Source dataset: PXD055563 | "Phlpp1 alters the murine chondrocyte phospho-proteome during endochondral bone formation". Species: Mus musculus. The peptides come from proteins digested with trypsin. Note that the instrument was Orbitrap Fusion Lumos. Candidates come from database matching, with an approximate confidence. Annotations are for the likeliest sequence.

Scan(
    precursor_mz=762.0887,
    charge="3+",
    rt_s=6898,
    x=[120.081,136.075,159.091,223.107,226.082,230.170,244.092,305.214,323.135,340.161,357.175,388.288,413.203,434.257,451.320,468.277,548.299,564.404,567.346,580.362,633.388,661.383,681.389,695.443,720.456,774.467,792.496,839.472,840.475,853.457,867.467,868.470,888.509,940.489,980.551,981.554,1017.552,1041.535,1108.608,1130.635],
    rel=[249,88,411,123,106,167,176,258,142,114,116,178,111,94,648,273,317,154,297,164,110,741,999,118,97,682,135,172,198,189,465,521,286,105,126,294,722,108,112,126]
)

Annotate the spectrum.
[(451.320, "y1 +K(tmtpro)"), (580.362, "y2 +E"), (853.457, "y5 +GDT"), (940.489, "y6 +S"), (1041.535, "y7 +T"), (434.257, "b1 +(tmtpro)-E"), (548.299, "b2 +N"), (661.383, "b3 +I"), (774.467, "b4 +I"), (888.509, "b5 +N"), (1017.552, "b6 +E"), (1130.635, "b7 +L"), (633.388, "a3"), (226.082, "internal NE-H2O"), (244.092, "internal NE"), (357.175, "internal INE"), (305.214, "cleaved tag")]

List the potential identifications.
(tmtpro)-ENIINELLTSGDTEK(tmtpro)
Confidence: firm
Alternatives: none

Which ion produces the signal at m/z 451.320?
The signal at m/z 451.320 corresponds to y1, namely the last residue (K), charge 1+.

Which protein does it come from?
FAST kinase domain-containing protein 2, mitochondrial (Fastkd2, Q922E6), residues 507 to 521 (not unique: other genes encoding it, 1).